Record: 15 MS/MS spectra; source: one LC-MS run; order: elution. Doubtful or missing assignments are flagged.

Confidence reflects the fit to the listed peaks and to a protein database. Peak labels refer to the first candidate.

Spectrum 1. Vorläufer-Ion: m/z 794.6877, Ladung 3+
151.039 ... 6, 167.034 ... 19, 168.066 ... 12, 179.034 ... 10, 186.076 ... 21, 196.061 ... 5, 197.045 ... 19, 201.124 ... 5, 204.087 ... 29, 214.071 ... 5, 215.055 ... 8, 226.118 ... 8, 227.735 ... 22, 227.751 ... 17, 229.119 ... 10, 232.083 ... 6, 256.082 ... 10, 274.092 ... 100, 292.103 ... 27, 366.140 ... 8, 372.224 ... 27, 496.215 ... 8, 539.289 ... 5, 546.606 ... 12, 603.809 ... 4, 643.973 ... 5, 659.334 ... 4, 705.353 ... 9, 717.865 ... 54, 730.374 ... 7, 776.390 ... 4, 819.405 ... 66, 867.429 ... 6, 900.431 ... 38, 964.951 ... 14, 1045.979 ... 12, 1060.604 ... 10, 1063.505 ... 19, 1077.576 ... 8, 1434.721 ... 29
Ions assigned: 372.224 -> y3 | 659.334 -> y6 | 730.374 -> y7 | 867.429 -> y8 | 1077.576 -> y10 | 539.289 -> y10++ | 603.809 -> y11++ | 229.119 -> b2 | 705.353 -> b6 | 776.390 -> b7 | 1063.505 -> b10 | 201.124 -> a2 | 168.066 -> ox HexNAc-2H2O | 186.076 -> ox HexNAc-H2O | 204.087 -> ox HexNAc | 274.092 -> ox NeuAc-H2O | 292.103 -> ox NeuAc | 366.140 -> ox HexHexNAc | 546.606 -> Y1+++ | 717.865 -> Y0++ | 819.405 -> Y1++ | 1434.721 -> Y0 | 226.118 -> internal PQ
Rank 1: VEEPIHAT(O-HexNAc1Hex1NeuAc2)ADPQK [90%]
Precursor mass error: +1.3 ppm | Bonds covered: 6 of 12

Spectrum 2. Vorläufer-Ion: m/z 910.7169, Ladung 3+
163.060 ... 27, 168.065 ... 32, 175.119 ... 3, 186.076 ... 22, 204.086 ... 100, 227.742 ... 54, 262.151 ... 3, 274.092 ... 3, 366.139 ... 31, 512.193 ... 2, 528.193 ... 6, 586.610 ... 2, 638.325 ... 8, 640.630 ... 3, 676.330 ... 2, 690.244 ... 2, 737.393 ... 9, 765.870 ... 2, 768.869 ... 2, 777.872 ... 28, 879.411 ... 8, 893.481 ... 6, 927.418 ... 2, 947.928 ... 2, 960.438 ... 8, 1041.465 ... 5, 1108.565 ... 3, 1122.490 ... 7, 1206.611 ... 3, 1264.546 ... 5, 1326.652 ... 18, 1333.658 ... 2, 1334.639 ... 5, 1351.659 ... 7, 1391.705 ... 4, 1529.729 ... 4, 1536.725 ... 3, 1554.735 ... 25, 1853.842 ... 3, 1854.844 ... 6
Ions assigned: 175.119 -> y1 | 638.325 -> y5 | 737.393 -> y6 | 893.481 -> y8 | 1108.565 -> y10 | 168.065 -> ox HexNAc-2H2O | 186.076 -> ox HexNAc-H2O | 204.086 -> ox HexNAc | 366.139 -> ox HexHexNAc | 528.193 -> ox Hex2HexNAc | 586.610 -> Y2+++ | 640.630 -> Y3+++ | 676.330 -> Y0++ | 777.872 -> Y1++ | 879.411 -> Y2++ | 960.438 -> Y3++ | 1041.465 -> Y4++ | 1122.490 -> Y5++ | 1351.659 -> Y0 | 1554.735 -> Y1
Rank 1: ENNTGVVSQTFR, glycosylated (about 1378 Da of glycan, composition uncertain) [90%]

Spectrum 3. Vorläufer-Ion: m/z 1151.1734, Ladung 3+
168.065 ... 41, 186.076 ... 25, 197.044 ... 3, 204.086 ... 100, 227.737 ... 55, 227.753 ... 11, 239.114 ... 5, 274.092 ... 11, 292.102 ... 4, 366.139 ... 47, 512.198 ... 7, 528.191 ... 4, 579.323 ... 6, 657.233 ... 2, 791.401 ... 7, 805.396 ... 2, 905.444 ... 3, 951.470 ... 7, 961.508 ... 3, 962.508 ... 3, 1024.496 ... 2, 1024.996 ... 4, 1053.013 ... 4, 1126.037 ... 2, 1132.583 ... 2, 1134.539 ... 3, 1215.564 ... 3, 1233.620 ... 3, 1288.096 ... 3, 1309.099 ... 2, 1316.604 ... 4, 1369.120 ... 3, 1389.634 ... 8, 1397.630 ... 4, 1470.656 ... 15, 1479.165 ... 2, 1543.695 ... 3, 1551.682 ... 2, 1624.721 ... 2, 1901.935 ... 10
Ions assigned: 579.323 -> y4 | 791.401 -> y6 | 905.444 -> y7 | 239.114 -> b2 | 1233.620 -> b11 | 168.065 -> ox HexNAc-2H2O | 186.076 -> ox HexNAc-H2O | 204.086 -> ox HexNAc | 366.139 -> ox HexHexNAc | 512.198 -> ox HexHexNAcFuc | 528.191 -> ox Hex2HexNAc | 951.470 -> Y1++ | 1024.496 -> Y1+Fuc++ | 1053.013 -> Y2++ | 1126.037 -> Y2+Fuc++ | 1901.935 -> Y1 | 1024.996 -> Y1+Fuc++ 13C
Rank 1: THNLTNLNPDLQYR plus an N-glycan near 1753 Da; its composition is open [90%]

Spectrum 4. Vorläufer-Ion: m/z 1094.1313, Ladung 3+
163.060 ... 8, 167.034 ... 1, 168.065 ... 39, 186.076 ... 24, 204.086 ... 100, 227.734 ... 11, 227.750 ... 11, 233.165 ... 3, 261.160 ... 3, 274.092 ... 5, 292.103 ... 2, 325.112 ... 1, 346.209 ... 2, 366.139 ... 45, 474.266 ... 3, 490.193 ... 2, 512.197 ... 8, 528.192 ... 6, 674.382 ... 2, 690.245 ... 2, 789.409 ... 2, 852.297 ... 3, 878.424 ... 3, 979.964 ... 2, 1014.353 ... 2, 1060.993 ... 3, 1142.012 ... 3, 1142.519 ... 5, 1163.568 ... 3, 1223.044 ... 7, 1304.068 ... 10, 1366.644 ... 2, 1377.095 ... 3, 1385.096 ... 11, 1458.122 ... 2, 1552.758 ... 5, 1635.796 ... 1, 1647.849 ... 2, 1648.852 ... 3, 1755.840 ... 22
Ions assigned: 346.209 -> y3 | 474.266 -> y4 | 674.382 -> y6 | 789.409 -> y7 | 1163.568 -> y10 | 261.160 -> b2 | 233.165 -> a2 | 168.065 -> ox HexNAc-2H2O | 186.076 -> ox HexNAc-H2O | 204.086 -> ox HexNAc | 366.139 -> ox HexHexNAc | 512.197 -> ox HexHexNAcFuc | 528.192 -> ox Hex2HexNAc | 878.424 -> Y1++ | 979.964 -> Y2++ | 1060.993 -> Y3++ | 1142.012 -> Y4++ | 1223.044 -> Y5++ | 1552.758 -> Y0 | 1755.840 -> Y1 | 490.193 -> internal PYND | 1142.519 -> Y4++ 13C
Rank 1: FLEPYNDSIQAQK, glycosylated (about 1728 Da of glycan, composition uncertain) [90%]

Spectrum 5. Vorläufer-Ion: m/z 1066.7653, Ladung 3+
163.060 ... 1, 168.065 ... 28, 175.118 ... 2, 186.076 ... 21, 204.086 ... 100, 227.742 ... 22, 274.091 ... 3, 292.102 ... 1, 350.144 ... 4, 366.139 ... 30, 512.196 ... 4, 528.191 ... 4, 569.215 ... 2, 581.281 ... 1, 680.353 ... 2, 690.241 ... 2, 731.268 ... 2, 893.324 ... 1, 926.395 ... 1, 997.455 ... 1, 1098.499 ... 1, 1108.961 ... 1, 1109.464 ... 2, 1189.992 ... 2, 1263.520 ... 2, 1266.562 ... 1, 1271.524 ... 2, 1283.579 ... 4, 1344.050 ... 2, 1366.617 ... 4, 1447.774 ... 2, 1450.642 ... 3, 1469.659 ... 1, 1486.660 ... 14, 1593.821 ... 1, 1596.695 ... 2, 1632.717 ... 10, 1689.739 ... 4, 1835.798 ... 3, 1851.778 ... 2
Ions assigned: 175.118 -> y1 | 581.281 -> y4 | 680.353 -> y5 | 997.455 -> y8 | 1098.499 -> y9 | 1109.464 -> b10 | 168.065 -> ox HexNAc-2H2O | 186.076 -> ox HexNAc-H2O | 204.086 -> ox HexNAc | 366.139 -> ox HexHexNAc | 512.196 -> ox HexHexNAcFuc | 528.191 -> ox Hex2HexNAc | 926.395 -> Y3++ | 1283.579 -> Y0 | 1486.660 -> Y1 | 1632.717 -> Y1+Fuc | 1689.739 -> Y2 | 1835.798 -> Y2+Fuc | 1851.778 -> Y3
Rank 1: NATGMEVGWYR with an N-glycan of about 1915 Da, composition not settled [90%]

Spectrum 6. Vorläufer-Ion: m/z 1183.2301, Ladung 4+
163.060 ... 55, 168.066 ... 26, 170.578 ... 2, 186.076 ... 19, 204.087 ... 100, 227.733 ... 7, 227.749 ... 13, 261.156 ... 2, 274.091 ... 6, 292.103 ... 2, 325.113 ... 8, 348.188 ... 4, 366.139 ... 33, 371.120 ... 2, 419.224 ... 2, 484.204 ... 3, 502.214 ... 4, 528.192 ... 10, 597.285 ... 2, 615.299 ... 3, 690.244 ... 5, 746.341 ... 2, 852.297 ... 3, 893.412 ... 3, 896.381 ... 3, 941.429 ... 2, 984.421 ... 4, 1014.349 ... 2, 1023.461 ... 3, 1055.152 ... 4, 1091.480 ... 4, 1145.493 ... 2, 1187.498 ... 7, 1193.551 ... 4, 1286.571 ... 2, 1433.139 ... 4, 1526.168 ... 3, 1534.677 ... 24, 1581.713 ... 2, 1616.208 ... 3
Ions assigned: 261.156 -> y2 | 348.188 -> y3 | 419.224 -> y4 | 984.421 -> y8 | 502.214 -> b5 | 615.299 -> b6 | 746.341 -> b7 | 893.412 -> b8 | 1193.551 -> b11 | 484.204 -> b5-H2O | 597.285 -> b6-H2O | 168.066 -> ox HexNAc-2H2O | 186.076 -> ox HexNAc-H2O | 204.087 -> ox HexNAc | 366.139 -> ox HexHexNAc | 528.192 -> ox Hex2HexNAc | 1023.461 -> Y1+++ | 1433.139 -> Y0++ | 1534.677 -> Y1++
Rank 1: IDGDTIMFSNVQESSSAVYQC(cam)NASNK carrying about 1865 Da of N-glycan of unsettled composition [90%]

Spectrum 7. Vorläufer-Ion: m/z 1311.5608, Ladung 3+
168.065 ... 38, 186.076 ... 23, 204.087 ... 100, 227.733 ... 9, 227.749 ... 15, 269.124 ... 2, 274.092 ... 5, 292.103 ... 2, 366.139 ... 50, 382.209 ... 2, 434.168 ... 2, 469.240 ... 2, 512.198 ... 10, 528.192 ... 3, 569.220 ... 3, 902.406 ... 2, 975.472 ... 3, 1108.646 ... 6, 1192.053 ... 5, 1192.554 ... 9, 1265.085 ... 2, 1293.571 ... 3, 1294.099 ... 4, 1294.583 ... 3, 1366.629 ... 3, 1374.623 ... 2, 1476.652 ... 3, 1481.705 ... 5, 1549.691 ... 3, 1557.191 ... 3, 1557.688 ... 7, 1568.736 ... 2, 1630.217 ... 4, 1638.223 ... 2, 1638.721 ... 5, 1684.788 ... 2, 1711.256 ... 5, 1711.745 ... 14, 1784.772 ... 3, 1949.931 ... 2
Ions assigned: no assignments
Rank 1: none found

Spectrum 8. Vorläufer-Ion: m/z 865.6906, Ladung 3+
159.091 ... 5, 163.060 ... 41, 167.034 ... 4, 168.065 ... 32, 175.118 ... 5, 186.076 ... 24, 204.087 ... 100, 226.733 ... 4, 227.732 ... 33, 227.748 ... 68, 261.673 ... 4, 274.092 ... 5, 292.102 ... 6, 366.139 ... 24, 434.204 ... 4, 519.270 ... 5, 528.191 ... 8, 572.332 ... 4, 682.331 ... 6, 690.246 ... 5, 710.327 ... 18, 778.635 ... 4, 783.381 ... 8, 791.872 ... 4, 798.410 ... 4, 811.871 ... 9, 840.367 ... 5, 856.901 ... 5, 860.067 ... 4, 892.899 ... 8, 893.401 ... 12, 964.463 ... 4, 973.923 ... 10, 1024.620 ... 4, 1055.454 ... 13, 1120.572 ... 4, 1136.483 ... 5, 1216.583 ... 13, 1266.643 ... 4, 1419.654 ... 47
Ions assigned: 519.270 -> y3 | 682.331 -> y4 | 783.381 -> y5 | 434.204 -> b4 | 168.065 -> ox HexNAc-2H2O | 186.076 -> ox HexNAc-H2O | 204.087 -> ox HexNAc | 366.139 -> ox HexHexNAc | 528.191 -> ox Hex2HexNAc | 710.327 -> Y1++ | 811.871 -> Y2++ | 892.899 -> Y3++ | 973.923 -> Y4++ | 1216.583 -> Y0 | 1419.654 -> Y1 | 159.091 -> immonium W | 893.401 -> Y3++ 13C
Rank 1: GYNVTYWWK, glycosylated (about 1378 Da of glycan, composition uncertain) [90%]

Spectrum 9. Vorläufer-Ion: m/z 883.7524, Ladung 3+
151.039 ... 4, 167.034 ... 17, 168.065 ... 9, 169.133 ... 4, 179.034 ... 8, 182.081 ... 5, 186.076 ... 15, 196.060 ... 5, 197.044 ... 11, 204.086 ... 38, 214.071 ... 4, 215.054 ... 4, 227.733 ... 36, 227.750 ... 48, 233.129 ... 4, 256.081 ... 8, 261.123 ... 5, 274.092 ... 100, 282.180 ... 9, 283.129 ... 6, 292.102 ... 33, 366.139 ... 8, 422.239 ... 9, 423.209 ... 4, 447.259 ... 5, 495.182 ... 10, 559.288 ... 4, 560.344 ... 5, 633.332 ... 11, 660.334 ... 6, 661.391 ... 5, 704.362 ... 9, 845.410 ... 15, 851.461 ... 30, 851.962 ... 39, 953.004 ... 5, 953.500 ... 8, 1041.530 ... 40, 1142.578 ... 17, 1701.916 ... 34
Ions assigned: no assignments
Rank 1: unidentified

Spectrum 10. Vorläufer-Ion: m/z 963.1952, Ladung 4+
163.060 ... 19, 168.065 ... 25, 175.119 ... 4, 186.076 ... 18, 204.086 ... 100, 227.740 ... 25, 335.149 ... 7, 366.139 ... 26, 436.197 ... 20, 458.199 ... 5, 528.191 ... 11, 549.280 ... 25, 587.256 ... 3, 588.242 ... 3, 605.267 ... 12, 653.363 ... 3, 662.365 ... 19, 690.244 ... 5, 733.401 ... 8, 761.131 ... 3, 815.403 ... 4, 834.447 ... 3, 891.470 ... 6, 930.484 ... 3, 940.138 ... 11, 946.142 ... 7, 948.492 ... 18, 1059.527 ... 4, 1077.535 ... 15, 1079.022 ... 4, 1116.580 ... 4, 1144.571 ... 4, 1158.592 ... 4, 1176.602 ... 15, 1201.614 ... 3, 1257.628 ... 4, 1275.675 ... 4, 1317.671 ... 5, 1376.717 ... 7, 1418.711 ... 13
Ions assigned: no assignments
Rank 1: no peptide assigned

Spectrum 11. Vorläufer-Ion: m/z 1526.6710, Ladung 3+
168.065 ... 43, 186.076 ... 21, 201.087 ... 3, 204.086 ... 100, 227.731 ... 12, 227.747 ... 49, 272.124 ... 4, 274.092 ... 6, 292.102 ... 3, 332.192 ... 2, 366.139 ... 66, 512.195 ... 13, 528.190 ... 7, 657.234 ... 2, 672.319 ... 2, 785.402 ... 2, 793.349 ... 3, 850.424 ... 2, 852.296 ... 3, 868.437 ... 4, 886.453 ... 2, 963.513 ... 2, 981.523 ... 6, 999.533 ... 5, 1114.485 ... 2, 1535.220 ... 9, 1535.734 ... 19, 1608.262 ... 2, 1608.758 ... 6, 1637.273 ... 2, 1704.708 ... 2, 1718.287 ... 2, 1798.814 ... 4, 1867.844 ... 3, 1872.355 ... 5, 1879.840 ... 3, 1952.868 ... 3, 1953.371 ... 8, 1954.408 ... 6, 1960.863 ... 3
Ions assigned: 332.192 -> y3 | 793.349 -> y7 | 1114.485 -> y10 | 1867.844 -> y18 | 201.087 -> b2 | 272.124 -> b3 | 672.319 -> b7 | 785.402 -> b8 | 886.453 -> b9 | 999.533 -> b10 | 868.437 -> b9-H2O | 981.523 -> b10-H2O | 168.065 -> ox HexNAc-2H2O | 186.076 -> ox HexNAc-H2O | 204.086 -> ox HexNAc | 366.139 -> ox HexHexNAc | 512.195 -> ox HexHexNAcFuc | 528.190 -> ox Hex2HexNAc | 1535.220 -> Y1++ | 1608.262 -> Y1+Fuc++ | 1798.814 -> Y4++ | 1879.840 -> Y5++ | 1535.734 -> Y1++ 13C | 1608.758 -> Y1+Fuc++ 13C
Rank 1: AEALGETLTLPGLVSADNGTYTC(cam)EAANK, glycosylated (about 1712 Da of glycan, composition uncertain) [90%]

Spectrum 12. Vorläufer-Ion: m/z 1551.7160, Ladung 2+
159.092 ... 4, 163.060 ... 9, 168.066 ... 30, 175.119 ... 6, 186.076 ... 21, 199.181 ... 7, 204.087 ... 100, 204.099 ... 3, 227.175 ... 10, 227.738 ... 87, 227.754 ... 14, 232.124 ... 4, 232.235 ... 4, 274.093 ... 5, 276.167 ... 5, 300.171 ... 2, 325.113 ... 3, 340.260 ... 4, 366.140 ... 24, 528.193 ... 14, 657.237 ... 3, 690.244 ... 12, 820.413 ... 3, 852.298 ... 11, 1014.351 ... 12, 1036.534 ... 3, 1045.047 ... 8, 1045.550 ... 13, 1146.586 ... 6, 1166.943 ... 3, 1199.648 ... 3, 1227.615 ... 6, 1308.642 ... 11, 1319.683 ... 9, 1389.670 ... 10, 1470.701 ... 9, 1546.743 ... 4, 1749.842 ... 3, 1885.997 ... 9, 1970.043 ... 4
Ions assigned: 175.119 -> y1 | 276.167 -> y2 | 1546.743 -> y13 | 227.175 -> b2 | 340.260 -> b3 | 199.181 -> a2 | 168.066 -> ox HexNAc-2H2O | 186.076 -> ox HexNAc-H2O | 204.087 -> ox HexNAc | 366.140 -> ox HexHexNAc | 528.193 -> ox Hex2HexNAc | 1045.047 -> Y1++ | 1146.586 -> Y2++ | 1227.615 -> Y3++ | 1308.642 -> Y4++ | 1389.670 -> Y5++ | 1885.997 -> Y0 | 300.171 -> internal IW | 159.092 -> immonium W | 1045.550 -> Y1++ 13C
Rank 1: ILIWEDGSLEINNITR carrying about 1216 Da of N-glycan of unsettled composition [90%]

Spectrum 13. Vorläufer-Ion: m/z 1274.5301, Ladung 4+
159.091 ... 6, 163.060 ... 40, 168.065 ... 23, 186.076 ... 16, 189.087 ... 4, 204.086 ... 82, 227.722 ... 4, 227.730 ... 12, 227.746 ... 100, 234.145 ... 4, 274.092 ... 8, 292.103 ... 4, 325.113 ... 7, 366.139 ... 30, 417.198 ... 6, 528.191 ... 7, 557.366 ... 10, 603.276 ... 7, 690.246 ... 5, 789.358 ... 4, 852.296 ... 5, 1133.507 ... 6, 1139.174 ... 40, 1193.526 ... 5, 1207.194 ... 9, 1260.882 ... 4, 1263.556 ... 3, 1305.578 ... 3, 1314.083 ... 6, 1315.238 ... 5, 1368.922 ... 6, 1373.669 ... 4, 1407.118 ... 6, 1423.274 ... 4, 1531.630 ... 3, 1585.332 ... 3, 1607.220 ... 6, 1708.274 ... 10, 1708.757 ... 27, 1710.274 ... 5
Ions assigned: 234.145 -> y2 | 557.366 -> y5 | 1373.669 -> y13 | 1305.578 -> y23++ | 189.087 -> b2 | 417.198 -> b4 | 603.276 -> b5 | 789.358 -> b6 | 168.065 -> ox HexNAc-2H2O | 186.076 -> ox HexNAc-H2O | 204.086 -> ox HexNAc | 274.092 -> ox NeuAc-H2O | 292.103 -> ox NeuAc | 366.139 -> ox HexHexNAc | 528.191 -> ox Hex2HexNAc | 1139.174 -> Y1+++ | 1260.882 -> Y3+++ | 1368.922 -> Y5+++ | 159.091 -> immonium W
Rank 1: TSLDWWTTDTC(cam)NMINGTDGDSFHPLISK carrying about 1882 Da of N-glycan of unsettled composition, taking the precursor as the M+1 isotope peak [90%]

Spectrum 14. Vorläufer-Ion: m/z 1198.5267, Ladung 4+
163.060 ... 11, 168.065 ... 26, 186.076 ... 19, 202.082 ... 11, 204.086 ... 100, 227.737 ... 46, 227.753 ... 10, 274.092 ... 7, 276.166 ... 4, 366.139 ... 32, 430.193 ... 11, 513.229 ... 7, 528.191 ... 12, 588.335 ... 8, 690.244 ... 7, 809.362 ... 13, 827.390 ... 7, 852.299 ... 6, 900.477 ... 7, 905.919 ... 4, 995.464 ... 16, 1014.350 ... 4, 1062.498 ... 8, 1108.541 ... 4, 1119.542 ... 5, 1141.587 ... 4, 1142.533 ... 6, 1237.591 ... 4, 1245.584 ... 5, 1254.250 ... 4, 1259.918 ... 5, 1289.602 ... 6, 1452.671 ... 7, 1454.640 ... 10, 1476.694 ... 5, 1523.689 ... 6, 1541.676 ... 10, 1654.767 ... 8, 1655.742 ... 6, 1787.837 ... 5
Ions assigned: 276.166 -> y2 | 202.082 -> b2 | 430.193 -> b4 | 827.390 -> b8 | 1142.533 -> b11 | 1289.602 -> b12 | 1452.671 -> b13 | 1523.689 -> b14 | 168.065 -> ox HexNAc-2H2O | 186.076 -> ox HexNAc-H2O | 204.086 -> ox HexNAc | 366.139 -> ox HexHexNAc | 528.191 -> ox Hex2HexNAc | 1259.918 -> Y1+++ | 1787.837 -> Y0++ | 513.229 -> internal PSNVD
Rank 1: SNLDPSNVDSLFYAAQSSQVLSGC(cam)EISVSNETR with an N-glycan of about 1216 Da, composition not settled [90%]

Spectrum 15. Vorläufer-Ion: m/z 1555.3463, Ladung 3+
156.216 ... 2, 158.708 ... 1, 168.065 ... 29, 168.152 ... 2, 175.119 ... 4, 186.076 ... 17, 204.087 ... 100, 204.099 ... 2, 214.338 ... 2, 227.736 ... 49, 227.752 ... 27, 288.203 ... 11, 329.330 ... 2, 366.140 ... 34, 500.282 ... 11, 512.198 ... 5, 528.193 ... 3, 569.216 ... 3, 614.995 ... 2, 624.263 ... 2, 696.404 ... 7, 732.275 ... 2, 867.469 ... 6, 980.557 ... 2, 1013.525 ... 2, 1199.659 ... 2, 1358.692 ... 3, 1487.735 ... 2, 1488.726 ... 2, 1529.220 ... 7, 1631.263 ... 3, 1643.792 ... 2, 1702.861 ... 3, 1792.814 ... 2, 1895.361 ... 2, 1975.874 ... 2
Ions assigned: 175.119 -> y1 | 288.203 -> y2 | 500.282 -> y4 | 696.404 -> y6 | 867.469 -> y8 | 980.557 -> y9 | 1358.692 -> y12 | 1487.735 -> y13 | 168.065 -> ox HexNAc-2H2O | 186.076 -> ox HexNAc-H2O | 204.087 -> ox HexNAc | 366.140 -> ox HexHexNAc | 512.198 -> ox HexHexNAcFuc | 528.193 -> ox Hex2HexNAc | 1529.220 -> Y1++ | 1792.814 -> Y4++ | 1488.726 -> y13 13C
Rank 1: DIYTMMGQN(HexNAc5Hex4Fuc1)VTLEC(cam)FALGNPVPDIR [90%]
Precursor mass error: +0.2 ppm | Bonds covered: 8 of 24

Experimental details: For digestion, trypsin was used. Fragmentation mode: HCD.